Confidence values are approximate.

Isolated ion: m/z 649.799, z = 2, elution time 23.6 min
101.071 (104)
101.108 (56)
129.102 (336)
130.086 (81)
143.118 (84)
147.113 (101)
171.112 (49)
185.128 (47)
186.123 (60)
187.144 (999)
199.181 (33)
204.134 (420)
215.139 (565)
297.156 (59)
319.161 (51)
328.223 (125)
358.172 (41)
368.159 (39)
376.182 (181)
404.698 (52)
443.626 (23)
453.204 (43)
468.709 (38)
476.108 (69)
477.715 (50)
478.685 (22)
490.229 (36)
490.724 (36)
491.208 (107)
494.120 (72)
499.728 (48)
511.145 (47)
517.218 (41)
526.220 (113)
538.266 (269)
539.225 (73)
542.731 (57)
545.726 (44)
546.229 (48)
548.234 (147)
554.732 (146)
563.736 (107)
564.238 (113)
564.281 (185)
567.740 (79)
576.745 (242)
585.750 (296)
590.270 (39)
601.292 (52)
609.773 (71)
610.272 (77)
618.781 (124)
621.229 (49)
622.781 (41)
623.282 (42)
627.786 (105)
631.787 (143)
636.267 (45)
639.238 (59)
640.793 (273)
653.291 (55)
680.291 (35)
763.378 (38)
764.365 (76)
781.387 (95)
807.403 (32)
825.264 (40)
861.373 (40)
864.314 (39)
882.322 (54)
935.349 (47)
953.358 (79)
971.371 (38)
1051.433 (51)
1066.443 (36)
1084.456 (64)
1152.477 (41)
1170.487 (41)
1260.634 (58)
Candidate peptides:
1) TLLAAGDKDGDGK with a calcium ion in place of two protons (+37.947 Da) (unlocalised) (90%)
From protein: Parvalbumin alpha (Pvalb, P32848)
Protein positions: 85-97
Organism: Mus musculus
Precursor neutral mass: 1297.583 Da
Explained peaks: y1 +K = 147.113, y2 +G = 204.134, y3 +D = 319.161, y4 +G = 376.182, y5 +D = 491.208, y10 = 971.371, y11 +L = 1084.456, y11^2 = 542.731, b2 +TL = 215.139, b3 +L = 328.223, b7 = 680.291, b8^2 +K = 404.698, b10^2 +DG = 490.724, b11^2 +D = 548.234, b12 +G = 1152.477, b12^2 = 576.745, y1-H2O = 129.102, y1-NH3 = 130.086, y2-H2O = 186.123, y4-H2O = 358.172, y6-H2O = 601.292, y9-H2O = 882.322, y10-H2O = 953.358, y11-H2O = 1066.443, y12-H2O^2 = 590.270, b9-H2O^2 = 453.204, b11-H2O^2 = 539.225, b12-H2O^2 = 567.740, a2 = 187.144, precursor-H2O^2 = 640.793, int(LA) = 185.128, imm K = 101.108

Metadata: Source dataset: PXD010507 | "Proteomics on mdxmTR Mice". Sample source (organism): Mus musculus. Sample details: strain: mdxmTR; material: skeletal muscle. Proteins were subjected to digestion with trypsin. Run on Q Exactive.